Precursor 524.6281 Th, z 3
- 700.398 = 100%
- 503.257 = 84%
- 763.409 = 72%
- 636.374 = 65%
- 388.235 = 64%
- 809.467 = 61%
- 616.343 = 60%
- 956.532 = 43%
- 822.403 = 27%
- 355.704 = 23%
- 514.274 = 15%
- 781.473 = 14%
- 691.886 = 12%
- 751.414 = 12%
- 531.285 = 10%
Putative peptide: ATQGRVPVFLDGGVR [confident, 99%]
Mods: none; Formula: C69H114N22O20; Matched intensity: 93%; Bonds covered: 8 of 14; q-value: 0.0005; Precursor neutral mass: 1570.862 Da; Order taken from the database: A1-T2, G4-R5, V6-P7, G12-R15
Identified fragments: [(355.70, "b(7)²⁺"), (388.24, "y(4)"), (503.26, "y(5)"), (514.27, "b(5)"), (616.34, "y(6)"), (636.37, "y(12)²⁺"), (691.89, "y(13)-NH3²⁺"), (700.40, "y(13)²⁺"), (763.41, "y(7)"), (781.47, "a(8)"), (809.47, "b(8)"), (956.53, "b(9)")]

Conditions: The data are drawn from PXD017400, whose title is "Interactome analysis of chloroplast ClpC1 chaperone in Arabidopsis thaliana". The sample is from Arabidopsis thaliana. Recorded for this sample: material: rosette leaf, StrepTactin affinity eluate. The protein sample was treated with trypsin for digestion. Tandem mass spectra were obtained on Q Exactive.